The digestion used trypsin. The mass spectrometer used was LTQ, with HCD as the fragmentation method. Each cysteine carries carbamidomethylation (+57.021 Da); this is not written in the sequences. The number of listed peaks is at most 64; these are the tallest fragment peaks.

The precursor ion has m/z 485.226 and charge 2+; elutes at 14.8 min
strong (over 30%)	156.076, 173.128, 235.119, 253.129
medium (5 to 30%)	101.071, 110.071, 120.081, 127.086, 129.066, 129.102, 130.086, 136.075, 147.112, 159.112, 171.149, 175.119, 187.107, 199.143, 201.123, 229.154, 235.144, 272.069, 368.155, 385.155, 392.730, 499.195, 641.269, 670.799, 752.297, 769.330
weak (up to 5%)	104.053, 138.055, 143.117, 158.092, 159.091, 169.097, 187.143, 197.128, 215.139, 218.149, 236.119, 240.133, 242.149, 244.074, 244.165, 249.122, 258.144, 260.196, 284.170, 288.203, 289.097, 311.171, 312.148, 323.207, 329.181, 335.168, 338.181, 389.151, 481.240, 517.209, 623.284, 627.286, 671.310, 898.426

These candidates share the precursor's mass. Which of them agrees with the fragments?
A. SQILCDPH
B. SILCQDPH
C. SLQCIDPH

C, that is, SLQCIDPH. Matched b and y ions per candidate: 5 for A, 5 for B and 8 for C.

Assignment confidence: high, 99%
Fragment ions:
253.129,y2
173.128,a2
156.076,y1
235.119,y2-H2O
110.071,immonium H
101.071,immonium Q
201.123,b2
641.269,y5
752.297,y6-NH3
368.155,y3
769.330,y6
481.240,y4
389.151,int CID
289.097,int QC
329.181,b3
517.209,int QCID
242.149,int LQ
311.171,b3-H2O